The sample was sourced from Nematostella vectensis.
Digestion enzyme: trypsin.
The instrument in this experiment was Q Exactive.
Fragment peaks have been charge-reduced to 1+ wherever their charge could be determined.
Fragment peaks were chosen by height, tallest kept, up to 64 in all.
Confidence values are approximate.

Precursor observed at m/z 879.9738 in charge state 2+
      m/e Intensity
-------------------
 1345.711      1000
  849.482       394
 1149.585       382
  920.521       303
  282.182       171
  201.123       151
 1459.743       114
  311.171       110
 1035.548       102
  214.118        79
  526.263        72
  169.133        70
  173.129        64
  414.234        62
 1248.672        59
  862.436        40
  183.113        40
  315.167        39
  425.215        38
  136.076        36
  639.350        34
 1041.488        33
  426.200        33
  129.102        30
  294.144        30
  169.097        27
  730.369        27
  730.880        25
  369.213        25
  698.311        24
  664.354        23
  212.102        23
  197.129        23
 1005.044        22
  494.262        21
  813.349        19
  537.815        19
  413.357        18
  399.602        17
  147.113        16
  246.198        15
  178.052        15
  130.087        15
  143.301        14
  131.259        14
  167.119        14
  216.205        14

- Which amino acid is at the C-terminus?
  R, arginine.

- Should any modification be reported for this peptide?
  No, there is none to report.

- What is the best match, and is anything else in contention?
  VTVNPVNDAPILTSYR (99%)

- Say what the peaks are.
  425.215 [y3]; 526.263 [y4]; 639.350 [y5]; 849.482 [y7]; 920.521 [y8]; 1035.548 [y9]; 1149.585 [y10]; 1248.672 [y11]; 1345.711 [y12]; 1459.743 [y13]; 201.123 [b2]; 414.234 [b4]; 664.354 [y12-H2O^2]; 183.113 [b2-H2O]; 282.182 [b3-H2O]; 494.262 [b5-NH3]; 173.129 [a2]; 169.097 [internal AP]; 169.133 [internal PV-CO]; 197.129 [internal PV]; 212.102 [internal NP]; 214.118 [internal VN]; 311.171 [internal VNP]; 315.167 [internal TVN]; 426.200 [internal PVND]; 136.076 [imm(Y)]

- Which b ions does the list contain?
  b2 and b4.

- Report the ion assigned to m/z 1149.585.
  It is y10 at m/z 1149.585: the last 10 residues (NDAPILTSYR), charge 1+.

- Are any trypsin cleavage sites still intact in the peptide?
  No.